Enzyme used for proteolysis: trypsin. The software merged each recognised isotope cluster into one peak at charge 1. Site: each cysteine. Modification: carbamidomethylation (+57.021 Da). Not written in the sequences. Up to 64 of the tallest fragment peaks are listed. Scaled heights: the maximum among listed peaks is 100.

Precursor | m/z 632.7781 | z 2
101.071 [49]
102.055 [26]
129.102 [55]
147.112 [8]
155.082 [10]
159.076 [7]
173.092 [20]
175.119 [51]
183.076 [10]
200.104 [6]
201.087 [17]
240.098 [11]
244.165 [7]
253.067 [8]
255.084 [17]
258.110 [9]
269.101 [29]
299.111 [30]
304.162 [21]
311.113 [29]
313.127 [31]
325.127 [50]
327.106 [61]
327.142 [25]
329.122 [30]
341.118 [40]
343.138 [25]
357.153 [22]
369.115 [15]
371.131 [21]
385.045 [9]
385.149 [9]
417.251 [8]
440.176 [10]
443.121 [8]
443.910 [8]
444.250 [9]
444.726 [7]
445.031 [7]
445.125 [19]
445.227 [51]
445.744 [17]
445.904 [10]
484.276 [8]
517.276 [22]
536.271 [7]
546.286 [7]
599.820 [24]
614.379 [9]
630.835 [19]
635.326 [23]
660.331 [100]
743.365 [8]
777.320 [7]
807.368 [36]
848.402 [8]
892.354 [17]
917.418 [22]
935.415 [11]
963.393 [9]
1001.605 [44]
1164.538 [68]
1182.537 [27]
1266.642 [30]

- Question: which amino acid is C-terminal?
  Residue: arginine (R).

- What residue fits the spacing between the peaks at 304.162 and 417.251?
  That is a gap of 113.089, so it matches leucine or isoleucine (L/I) (residue mass 113.084).

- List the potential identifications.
  EAEQM[Oxidation]GGELER 0.99

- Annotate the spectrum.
  immonium Q = 101.071, a1 = 102.055, a2 = 173.092, y1 = 175.119, b2-H2O = 183.076, b2 = 201.087, y2 = 304.162, y3 = 417.251, b4-H2O = 440.176, y4 = 546.286, y6 = 660.331, y7-CH4SO = 743.365, y7 = 807.368, y8-H2O = 917.418, y8 = 935.415

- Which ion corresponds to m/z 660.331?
  m/z 660.331, ion y6, the last 6 residues (GGELER), charge 1+.

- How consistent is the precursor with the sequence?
  Theory gives m/z 632.7773; the error is then +1.2 ppm.

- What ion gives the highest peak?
  The m/z 660.331 peak is y6, meaning the last 6 residues (GGELER), charge 1+.

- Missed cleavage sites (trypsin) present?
  Missed cleavages: none.